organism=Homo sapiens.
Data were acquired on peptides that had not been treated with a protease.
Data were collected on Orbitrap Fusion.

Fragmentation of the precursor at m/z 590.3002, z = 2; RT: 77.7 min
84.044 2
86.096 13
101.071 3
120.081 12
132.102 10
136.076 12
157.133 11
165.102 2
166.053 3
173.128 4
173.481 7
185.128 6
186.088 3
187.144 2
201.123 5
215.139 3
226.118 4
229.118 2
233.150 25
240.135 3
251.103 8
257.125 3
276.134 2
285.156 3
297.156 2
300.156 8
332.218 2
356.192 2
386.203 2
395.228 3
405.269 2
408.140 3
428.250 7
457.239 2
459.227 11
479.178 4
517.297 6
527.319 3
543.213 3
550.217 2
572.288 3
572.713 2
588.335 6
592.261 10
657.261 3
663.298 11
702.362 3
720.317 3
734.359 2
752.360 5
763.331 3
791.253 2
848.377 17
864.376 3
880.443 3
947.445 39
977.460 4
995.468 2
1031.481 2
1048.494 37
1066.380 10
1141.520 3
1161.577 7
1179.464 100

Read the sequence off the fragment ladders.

Converting the precursor at m/z 590.3002 (2+) to neutral mass gives 1178.586 Da.

Series: y; read from: C-terminus; start: water plus a proton (19.018):
y1 132.102: +113.084 = L/I
y2 233.150: +101.048 = T
y3 332.218: +99.068 = V
y5 517.297: +185.079 = a gap consistent with A + N, or G + Q
y6 588.335: +71.038 = A
y8 880.443: +292.108 = a gap consistent with E + Y
y9 995.468: +115.025 = D
Gap between the last y ion and the whole peptide (MH+): 184.13 = a gap consistent with A + L/I

b ladder, read from the N-terminal end, beginning with a proton (1.007):
b2 185.128: +184.121 = a gap consistent with A + L/I
b3 300.156: +115.028 = D
b5 592.261: +292.105 = a gap consistent with E + Y
b6 663.298: +71.037 = A
b7 720.317: +57.019 = G
b8 848.377: +128.060 = Q
b9 947.445: +99.068 = V
b10 1048.494: +101.049 = T
Whole peptide (MH+, less water) minus the last b ion: 113.09 = L/I

Combined: [184.121 Da]D[292.105 Da]AGQVTL. These steps give only the mass of each gap. Any L could be I.

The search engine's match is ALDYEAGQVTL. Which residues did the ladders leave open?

184.121 = AL (calculated 184.121)
292.105 = YE (calculated 292.106)
Its calculated mass is 1178.582 Da, and the precursor gives 1178.586.

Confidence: very high
Fragment annotation:
132.10	y1
233.15	y2
332.22	y3
517.30	y5
588.34	y6
880.44	y8
995.47	y9
185.13	b2
300.16	b3
592.26	b5
663.30	b6
720.32	b7
848.38	b8
947.45	b9
1048.49	b10
215.14	y2-H2O
977.46	y9-H2O
157.13	a2
173.13	internal VT-CO
186.09	internal GQ
201.12	internal VT
229.12	internal LD
257.13	internal AGQ
285.16	internal GQV
356.19	internal AGQV
386.20	internal GQVT
408.14	internal DYE
479.18	internal DYEA
84.04	immonium E-H2O
86.10	immonium L/I
101.07	immonium Q
136.08	immonium Y